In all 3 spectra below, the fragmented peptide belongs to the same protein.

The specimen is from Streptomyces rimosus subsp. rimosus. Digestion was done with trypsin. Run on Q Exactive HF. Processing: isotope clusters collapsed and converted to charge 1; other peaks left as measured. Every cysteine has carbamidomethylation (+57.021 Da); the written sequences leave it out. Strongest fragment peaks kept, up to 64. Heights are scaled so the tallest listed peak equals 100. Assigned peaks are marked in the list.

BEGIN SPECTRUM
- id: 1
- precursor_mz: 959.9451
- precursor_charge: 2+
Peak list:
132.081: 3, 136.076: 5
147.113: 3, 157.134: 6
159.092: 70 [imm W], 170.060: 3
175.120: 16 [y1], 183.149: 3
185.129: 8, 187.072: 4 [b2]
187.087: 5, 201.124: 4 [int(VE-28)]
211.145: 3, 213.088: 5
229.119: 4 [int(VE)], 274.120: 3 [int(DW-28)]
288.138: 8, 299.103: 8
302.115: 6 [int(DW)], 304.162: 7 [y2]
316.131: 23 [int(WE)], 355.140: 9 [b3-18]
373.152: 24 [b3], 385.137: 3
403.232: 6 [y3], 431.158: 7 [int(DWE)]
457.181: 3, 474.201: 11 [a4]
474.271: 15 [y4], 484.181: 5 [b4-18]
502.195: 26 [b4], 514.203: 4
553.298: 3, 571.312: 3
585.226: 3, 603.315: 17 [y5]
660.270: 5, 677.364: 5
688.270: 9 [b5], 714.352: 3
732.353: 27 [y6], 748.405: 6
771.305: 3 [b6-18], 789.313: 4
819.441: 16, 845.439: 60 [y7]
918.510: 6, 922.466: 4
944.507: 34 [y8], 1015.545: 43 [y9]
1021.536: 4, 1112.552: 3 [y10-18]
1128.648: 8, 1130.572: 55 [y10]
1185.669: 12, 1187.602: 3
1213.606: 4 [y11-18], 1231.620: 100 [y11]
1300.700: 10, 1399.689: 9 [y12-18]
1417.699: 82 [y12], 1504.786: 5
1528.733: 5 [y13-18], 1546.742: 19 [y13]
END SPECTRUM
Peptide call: ADWEWTDAVLEEAVER 0.99

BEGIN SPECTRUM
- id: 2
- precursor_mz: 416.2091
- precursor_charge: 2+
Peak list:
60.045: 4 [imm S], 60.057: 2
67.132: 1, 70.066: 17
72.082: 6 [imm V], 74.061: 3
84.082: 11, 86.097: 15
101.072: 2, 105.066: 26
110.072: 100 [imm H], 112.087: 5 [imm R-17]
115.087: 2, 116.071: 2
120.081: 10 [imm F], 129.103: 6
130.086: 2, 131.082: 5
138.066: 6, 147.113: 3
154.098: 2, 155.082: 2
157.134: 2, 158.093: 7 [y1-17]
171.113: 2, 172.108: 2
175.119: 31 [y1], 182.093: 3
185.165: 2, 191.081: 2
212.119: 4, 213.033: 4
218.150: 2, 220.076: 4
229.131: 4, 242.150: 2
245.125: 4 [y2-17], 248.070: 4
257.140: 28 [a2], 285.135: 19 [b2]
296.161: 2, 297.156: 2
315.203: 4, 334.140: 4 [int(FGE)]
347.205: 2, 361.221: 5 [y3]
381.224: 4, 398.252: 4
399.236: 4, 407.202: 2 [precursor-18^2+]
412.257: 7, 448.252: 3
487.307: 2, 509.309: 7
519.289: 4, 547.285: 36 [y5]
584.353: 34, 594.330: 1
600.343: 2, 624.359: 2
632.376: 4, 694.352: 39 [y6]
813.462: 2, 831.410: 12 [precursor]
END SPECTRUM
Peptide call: HFGEVSR 0.90

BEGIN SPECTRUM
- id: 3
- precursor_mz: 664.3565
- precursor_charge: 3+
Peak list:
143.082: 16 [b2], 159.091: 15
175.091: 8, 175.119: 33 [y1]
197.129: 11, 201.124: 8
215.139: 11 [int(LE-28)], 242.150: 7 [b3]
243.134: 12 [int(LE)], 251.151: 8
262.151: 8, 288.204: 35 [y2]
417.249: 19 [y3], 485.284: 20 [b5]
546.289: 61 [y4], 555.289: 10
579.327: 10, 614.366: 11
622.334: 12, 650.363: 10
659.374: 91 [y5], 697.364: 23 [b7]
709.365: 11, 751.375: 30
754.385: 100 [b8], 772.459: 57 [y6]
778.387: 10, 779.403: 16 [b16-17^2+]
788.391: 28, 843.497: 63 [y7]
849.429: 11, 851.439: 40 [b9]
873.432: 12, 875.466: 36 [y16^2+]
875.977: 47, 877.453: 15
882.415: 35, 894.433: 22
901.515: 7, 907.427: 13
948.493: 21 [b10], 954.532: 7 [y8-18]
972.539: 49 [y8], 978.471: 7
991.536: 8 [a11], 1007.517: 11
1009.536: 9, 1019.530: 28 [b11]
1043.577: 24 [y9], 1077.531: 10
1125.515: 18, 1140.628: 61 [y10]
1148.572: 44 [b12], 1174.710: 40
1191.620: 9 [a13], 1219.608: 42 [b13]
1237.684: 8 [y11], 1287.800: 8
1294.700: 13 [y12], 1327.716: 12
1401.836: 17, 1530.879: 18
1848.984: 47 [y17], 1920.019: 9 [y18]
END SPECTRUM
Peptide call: AAVSRPDGPPAEALLEEIR 0.99

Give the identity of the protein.
L-cysteine:1D-myo-inositol 2-amino-2-deoxy-alpha-D-glucopyranoside ligase (mshC, A0ABY3Z9M7).

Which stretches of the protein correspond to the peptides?
HFGEVSR (165-171), ADWEWTDAVLEEAVER (321-336), AAVSRPDGPPAEALLEEIR (342-360).

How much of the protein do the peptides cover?
That is 42 of 409 residues, so 10%.